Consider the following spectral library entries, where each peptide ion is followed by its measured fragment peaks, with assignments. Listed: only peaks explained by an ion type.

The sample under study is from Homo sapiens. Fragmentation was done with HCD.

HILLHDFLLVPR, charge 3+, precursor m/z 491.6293
• '110.071' '100.0' [imm H]
• '120.081' '65.2' [imm F]
• '175.119' '22.0' [y1]
• '223.155' '22.9' [a2]
• '251.150' '17.4' [b2]
• '253.092' '7.5' [int HD]
• '255.145' '13.9' [y2-NH3]
• '272.171' '14.4' [y2]
• '307.691' '14.8' [b5^2]
• '346.223' '8.5' [b3-H2O]
• '364.233' '12.4' [b3]
• '365.204' '49.3' [b6^2]
• '371.240' '8.1' [y3]
• '438.739' '8.8' [b7^2]
• '477.317' '14.5' [b4]
• '484.324' '27.3' [y4]
• '498.784' '8.1' [y8^2]
• '597.408' '16.9' [y5]
• '744.476' '14.4' [y6]
• '859.503' '16.0' [y7]
ID confidence: 0.99